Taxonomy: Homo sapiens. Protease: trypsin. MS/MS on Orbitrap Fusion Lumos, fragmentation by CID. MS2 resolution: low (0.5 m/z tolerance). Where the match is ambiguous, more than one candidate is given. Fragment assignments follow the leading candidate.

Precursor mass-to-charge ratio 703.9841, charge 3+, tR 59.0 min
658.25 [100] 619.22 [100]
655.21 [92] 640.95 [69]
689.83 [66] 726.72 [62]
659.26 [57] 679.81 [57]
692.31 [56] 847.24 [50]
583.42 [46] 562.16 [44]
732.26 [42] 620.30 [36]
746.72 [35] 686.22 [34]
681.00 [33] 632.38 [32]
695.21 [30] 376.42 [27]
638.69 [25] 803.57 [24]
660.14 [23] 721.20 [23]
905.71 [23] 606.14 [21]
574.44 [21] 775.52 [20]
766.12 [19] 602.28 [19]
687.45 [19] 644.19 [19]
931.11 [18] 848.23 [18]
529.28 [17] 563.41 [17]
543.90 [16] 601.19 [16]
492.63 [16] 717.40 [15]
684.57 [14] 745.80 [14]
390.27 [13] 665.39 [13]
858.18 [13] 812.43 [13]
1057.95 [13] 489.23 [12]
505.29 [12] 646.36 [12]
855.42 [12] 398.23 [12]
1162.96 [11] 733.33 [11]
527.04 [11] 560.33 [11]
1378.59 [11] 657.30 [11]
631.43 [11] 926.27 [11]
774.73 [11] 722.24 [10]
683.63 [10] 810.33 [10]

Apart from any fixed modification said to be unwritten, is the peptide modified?
Reportable modification: yes; a TMT 6/10/11-plex tag on the N-terminus and phosphorylation on S9.

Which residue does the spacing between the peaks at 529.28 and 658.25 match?
The match is glutamate (E): gap 128.97, residue mass 129.04.

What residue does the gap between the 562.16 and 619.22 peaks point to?
The step is 57.06; glycine (G) has residue mass 57.02 and matches it.

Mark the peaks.
390.27  y4
505.29  y5
562.16  y6
619.22  y7
732.26  y8
847.24  y9
726.72  y15++
398.23  b2
529.28  b3
658.25  b4
812.43  b6
926.27  b7
632.38  b10++
1378.59  b11
689.83  b11++
746.72  b12++
774.73  b13++
803.57  b14++
543.90  y12-H3PO4++
583.42  b10-H3PO4++
640.95  b11-H3PO4++
855.42  b16-H3PO4++
601.19  y7-H2O or y13-H3PO4++
620.30  y7 13C
659.26  b4 13C
733.33  y8 13C
848.23  y9 13C

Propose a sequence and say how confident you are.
{"(tmt)-PAMEPGNGS(ph)LDLGGDSAGR": "very strong"}

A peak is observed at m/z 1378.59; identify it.
Identity of m/z 1378.59: b11 - the first 11 residues (PAMEPGNGSLD), charge 1+.